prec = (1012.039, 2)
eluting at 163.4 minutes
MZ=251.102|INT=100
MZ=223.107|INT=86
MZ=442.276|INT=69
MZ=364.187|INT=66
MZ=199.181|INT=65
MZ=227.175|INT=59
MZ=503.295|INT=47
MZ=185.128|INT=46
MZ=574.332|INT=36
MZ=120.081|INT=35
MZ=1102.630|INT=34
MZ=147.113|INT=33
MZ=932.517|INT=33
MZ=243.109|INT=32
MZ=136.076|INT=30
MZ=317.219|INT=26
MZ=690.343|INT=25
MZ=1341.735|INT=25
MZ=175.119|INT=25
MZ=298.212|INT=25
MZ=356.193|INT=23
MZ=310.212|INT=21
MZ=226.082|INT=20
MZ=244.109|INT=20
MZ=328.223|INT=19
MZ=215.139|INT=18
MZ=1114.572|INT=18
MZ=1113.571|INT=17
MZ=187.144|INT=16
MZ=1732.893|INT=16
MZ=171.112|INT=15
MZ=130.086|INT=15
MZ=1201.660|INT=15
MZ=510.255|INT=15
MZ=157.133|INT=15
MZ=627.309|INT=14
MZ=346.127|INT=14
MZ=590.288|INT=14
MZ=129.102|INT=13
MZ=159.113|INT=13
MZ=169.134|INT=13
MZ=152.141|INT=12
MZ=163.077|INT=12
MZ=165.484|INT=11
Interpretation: SYLLTDEVGIGTSLAWGLK (prob. 0.90)
Explained intensity: 45% | Order taken from the database: S1-Y2, L4-V8, G9-I10, G11-L14, G17-L18
Fragment ions: {"129.102": "y1-H2O", "130.086": "y1-NH3", "136.076": "immonium Y", "147.113": "y1", "223.107": "a2", "251.102": "b2", "310.212": "internal-LLT-H2O", "317.219": "y3", "328.223": "internal-LLT", "346.127": "internal-TDE", "364.187": "b3", "503.295": "y4", "574.332": "y5", "932.517": "y9", "1102.630": "y11"}

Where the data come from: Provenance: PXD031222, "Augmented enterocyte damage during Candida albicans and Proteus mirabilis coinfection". Organisms in this study: Candida albicans and Proteus mirabilis HI4320. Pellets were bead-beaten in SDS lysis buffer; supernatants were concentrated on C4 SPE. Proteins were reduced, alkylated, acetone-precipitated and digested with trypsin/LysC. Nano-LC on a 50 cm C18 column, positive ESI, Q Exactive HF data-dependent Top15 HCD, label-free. Experimental condition: strain: HI4320; medium: KBM cell culture medium; treatment: none (unconditioned medium); time: 5 h. The digestion used trypsin. Acquisition was done on Q Exactive HF.